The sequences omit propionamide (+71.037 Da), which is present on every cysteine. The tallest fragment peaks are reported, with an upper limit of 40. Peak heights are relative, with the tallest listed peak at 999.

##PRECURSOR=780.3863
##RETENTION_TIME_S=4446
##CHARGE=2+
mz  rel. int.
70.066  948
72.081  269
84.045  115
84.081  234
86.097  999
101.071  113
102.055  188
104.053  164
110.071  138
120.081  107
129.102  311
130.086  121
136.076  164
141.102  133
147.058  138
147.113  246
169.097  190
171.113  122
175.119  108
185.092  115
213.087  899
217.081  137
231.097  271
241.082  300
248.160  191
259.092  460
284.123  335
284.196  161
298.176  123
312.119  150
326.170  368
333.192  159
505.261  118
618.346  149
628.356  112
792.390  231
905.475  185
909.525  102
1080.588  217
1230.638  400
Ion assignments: 86.097 [immonium L/I], 70.066 [immonium P], 213.087 [internal-PD], 259.092 [b2], 1230.638 [y10], 326.170 [internal-PDI], 284.123 [internal-APD], 129.102 [y1-H2O], 241.082 [b2-H2O], 231.097 [a2], 147.113 [y1], 84.081 [immonium K-NH3], 792.390 [y6], 248.160 [y2], 169.097 [internal-AP], 102.055 [a1], 905.475 [y7], 312.119 [b3-H2O], 618.346 [y5], 141.102 [internal-AP-CO], 130.086 [y1-NH3], 505.261 [y4], 84.045 [immonium E-H2O], 185.092 [internal-PD-CO], 101.071 [immonium Q]
Proposed peptide: EEAPDILCLQETK (0.99)
Modified residues: only the fixed ones | Molecular formula: C66H110N16O25S | Precursor error: +2.0 ppm | Bonds covered: 8 of 12 | Residues the ladder does not order: P4-I6, Q10-E11

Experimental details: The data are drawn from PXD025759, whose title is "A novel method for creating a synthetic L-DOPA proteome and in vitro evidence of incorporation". The material is from Homo sapiens. The proteins had been digested by trypsin. Instrument = Q Exactive.